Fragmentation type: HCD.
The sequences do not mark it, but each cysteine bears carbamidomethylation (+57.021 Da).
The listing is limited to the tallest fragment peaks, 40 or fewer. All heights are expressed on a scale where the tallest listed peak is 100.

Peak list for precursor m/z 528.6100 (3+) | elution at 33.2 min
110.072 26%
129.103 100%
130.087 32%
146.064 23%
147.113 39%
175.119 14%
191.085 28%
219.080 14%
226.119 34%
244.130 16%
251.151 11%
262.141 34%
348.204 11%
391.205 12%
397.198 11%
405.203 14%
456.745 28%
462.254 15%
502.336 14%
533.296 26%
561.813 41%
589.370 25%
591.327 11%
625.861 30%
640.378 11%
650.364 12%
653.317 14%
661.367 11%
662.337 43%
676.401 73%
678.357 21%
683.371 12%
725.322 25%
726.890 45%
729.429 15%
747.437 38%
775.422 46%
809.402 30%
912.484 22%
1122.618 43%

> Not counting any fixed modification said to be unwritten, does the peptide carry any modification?
No modification to report.

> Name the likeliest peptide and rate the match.
MSDKPLHLEASLDK [secure, 99%]

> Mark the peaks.
147.113 is y1 | 262.141 is y2 | 462.254 is y4 | 533.296 is y5 | 662.337 is y6 | 775.422 is y7 | 912.484 is y8 | 456.745 is y8++ | 1122.618 is y10 | 561.813 is y10++ | 625.861 is y11++ | 683.371 is y12++ | 726.890 is y13++ | 219.080 is b2 | 809.402 is b7 | 405.203 is b7++ | 129.103 is y1-H2O | 130.087 is y1-NH3 | 244.130 is y2-H2O | 191.085 is a2 | 251.151 is internal LH | 348.204 is internal PLH | 661.367 is internal PLHLEA | 110.072 is imm. H
Probably mixed in: KHEDTNLASSTLLR (3+, m/z 528.95): 175.119 is y1 | 502.336 is y4 | 589.370 is y5 | 676.401 is y6 | 725.322 is b6 | 747.437 is y7